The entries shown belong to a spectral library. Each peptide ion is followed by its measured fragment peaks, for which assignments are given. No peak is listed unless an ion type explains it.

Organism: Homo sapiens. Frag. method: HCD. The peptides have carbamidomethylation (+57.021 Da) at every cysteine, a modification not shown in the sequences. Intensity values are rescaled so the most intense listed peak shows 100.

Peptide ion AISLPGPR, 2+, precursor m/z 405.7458
626.366   100 (y6), 426.249   64 (y4), 157.135   62 (a2)
173.130   28 (IS-CO internal), 185.129   21 (b2), 254.151   18 (b3-H2O)
201.125   17 (IS internal), 409.223   17 (y4-NH3), 609.336   16 (y6-NH3)
272.162   8 (b3), 175.120   7 (y1), 539.334   4 (y5)
255.148   3 (y2-NH3), 127.088   3 (PG-CO internal), 329.194   3 (y3)
213.628   2 (y4 2+), 608.359   2 (y6-H2O), 155.082   2 (PG internal)
158.094   2 (y1-NH3)
Match confidence: 0.99